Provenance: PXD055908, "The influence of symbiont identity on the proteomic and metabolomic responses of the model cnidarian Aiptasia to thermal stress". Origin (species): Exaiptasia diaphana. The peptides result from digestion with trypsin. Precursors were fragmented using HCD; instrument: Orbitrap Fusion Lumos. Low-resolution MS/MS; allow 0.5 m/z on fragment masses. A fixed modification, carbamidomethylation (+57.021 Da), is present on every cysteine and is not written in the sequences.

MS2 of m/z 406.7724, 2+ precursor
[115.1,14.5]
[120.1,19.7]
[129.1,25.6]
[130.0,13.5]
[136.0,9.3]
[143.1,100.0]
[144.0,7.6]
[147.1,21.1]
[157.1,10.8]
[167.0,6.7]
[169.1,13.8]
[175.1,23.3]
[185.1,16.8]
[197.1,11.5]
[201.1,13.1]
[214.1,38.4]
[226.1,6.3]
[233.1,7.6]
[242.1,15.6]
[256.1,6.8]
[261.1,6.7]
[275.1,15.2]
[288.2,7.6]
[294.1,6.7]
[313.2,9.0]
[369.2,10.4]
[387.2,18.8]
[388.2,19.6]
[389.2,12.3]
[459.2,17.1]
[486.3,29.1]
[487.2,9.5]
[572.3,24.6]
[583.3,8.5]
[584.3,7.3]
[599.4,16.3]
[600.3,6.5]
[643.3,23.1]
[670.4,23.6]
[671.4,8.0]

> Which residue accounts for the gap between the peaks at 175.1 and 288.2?
gap=113.1; residue=leucine or isoleucine (L/I); residue mass=113.1

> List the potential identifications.
AAALVVLR (near certain)

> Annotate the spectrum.
115.1  a2
143.1  b2
157.1  y1-H2O
175.1  y1
214.1  b3
288.2  y2
369.2  y3-H2O
387.2  y3
486.3  y4
487.2  y4 isotope
599.4  y5
600.3  y5 isotope
670.4  y6
671.4  y6 isotope